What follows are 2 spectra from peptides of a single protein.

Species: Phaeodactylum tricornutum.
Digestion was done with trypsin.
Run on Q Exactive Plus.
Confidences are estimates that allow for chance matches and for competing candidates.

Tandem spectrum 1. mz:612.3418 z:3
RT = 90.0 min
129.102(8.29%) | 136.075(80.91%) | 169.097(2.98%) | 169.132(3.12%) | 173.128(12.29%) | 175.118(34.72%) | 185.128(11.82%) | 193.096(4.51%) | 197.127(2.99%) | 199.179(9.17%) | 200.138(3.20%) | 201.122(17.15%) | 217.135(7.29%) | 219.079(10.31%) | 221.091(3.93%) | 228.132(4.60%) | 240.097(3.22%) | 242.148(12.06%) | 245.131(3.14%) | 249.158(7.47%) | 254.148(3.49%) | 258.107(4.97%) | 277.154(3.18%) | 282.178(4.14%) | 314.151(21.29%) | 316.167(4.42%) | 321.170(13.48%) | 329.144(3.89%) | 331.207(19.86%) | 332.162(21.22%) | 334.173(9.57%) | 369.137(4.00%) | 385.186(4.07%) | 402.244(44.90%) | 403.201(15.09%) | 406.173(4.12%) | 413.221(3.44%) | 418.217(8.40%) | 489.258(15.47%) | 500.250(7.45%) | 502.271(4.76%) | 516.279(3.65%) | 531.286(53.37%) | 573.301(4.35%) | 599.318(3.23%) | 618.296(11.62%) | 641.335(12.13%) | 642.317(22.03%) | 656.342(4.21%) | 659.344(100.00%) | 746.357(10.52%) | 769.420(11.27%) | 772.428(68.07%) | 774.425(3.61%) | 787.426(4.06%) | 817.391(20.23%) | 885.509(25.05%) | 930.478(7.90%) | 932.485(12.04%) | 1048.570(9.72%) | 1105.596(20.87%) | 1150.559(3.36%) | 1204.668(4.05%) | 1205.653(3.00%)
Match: ISM[Oxidation]LAVVGYLIQEAGVR
P(correct): 99%
Identified fragments:
| m/z | ion |
|---|---|
| 175.12 | y1+ |
| 331.21 | y3+ |
| 402.24 | y4+ |
| 531.29 | y5+ |
| 659.34 | y6+ |
| 772.43 | y7+ |
| 885.51 | y8+ |
| 1048.57 | y9+ |
| 1105.60 | y10+ |
| 1204.67 | y11+ |
| 201.12 | b2+ |
| 787.43 | b8+ |
| 641.34 | y6-H2O+ |
| 642.32 | y6-NH3+ |
| 321.17 | y6-H2O++ |
| 516.28 | y9-NH3++ |
| 769.42 | b8-H2O+ |
| 932.49 | b9-H2O+ |
| 173.13 | a2+ |
| 185.13 | LA internal |
| 193.10 | GY-CO internal |
| 221.09 | GY internal |
| 228.13 | AGV internal |
| 240.10 | QE-H2O internal |
| 242.15 | IQ internal |
| 249.16 | YL-CO internal |
| 258.11 | QE internal |
| 277.15 | YL internal |
| 329.14 | QEA internal |
| 332.16 | M[Oxidation]LA internal |
| 334.17 | GYL internal |
| 136.08 | immonium Y |

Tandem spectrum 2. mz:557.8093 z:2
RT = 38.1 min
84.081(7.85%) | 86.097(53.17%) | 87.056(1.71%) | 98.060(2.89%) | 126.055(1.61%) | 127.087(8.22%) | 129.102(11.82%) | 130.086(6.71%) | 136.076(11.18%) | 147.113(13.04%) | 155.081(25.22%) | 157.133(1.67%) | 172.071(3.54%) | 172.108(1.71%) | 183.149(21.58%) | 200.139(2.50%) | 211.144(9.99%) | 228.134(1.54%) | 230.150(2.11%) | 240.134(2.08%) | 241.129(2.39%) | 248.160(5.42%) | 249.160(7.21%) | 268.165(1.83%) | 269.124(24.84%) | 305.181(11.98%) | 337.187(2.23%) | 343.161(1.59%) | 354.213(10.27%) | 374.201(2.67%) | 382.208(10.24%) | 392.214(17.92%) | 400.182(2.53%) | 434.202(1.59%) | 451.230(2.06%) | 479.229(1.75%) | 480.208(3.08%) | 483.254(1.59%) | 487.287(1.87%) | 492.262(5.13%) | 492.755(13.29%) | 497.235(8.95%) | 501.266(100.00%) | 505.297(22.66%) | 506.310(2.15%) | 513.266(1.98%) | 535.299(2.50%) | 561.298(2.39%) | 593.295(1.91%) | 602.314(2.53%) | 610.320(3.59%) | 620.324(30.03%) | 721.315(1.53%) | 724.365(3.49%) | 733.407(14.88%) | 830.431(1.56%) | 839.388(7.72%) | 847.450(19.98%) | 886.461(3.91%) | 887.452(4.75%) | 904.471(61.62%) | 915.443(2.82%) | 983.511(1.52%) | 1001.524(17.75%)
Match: LPGNIDLSGTK
P(correct): 99%
Identified fragments:
| m/z | ion |
|---|---|
| 147.11 | y1+ |
| 248.16 | y2+ |
| 305.18 | y3+ |
| 392.21 | y4+ |
| 505.30 | y5+ |
| 620.32 | y6+ |
| 733.41 | y7+ |
| 847.45 | y8+ |
| 904.47 | y9+ |
| 1001.52 | y10+ |
| 501.27 | y10++ |
| 211.14 | b2+ |
| 268.17 | b3+ |
| 382.21 | b4+ |
| 610.32 | b6+ |
| 129.10 | y1-H2O+ |
| 130.09 | y1-NH3+ |
| 230.15 | y2-H2O+ |
| 374.20 | y4-H2O+ |
| 487.29 | y5-H2O+ |
| 602.31 | y6-H2O+ |
| 830.43 | y8-NH3+ |
| 886.46 | y9-H2O+ |
| 887.45 | y9-NH3+ |
| 983.51 | y10-H2O+ |
| 492.26 | y10-H2O++ |
| 492.76 | y10-NH3++ |
| 593.30 | b6-NH3+ |
| 183.15 | a2+ |
| 354.21 | a4+ |
| 127.09 | PG-CO internal |
| 155.08 | PG internal |
| 172.07 | GN internal |
| 200.14 | NI-CO internal |
| 228.13 | NI internal |
| 269.12 | PGN internal |
| 343.16 | NID internal |
| 400.18 | GNID internal |
| 497.24 | PGNID internal |
| 84.08 | immonium K-NH3 |
| 86.10 | immonium L/I |
| 87.06 | immonium N |

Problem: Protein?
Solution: Uncharacterized protein (PTTT1_LOCUS19954, A0A8J9SUV6).

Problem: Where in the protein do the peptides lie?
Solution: ISMLAVVGYLIQEAGVR (73-89), LPGNIDLSGTK (90-100).

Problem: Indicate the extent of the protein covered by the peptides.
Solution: 28 of the 206 residues, or 14%.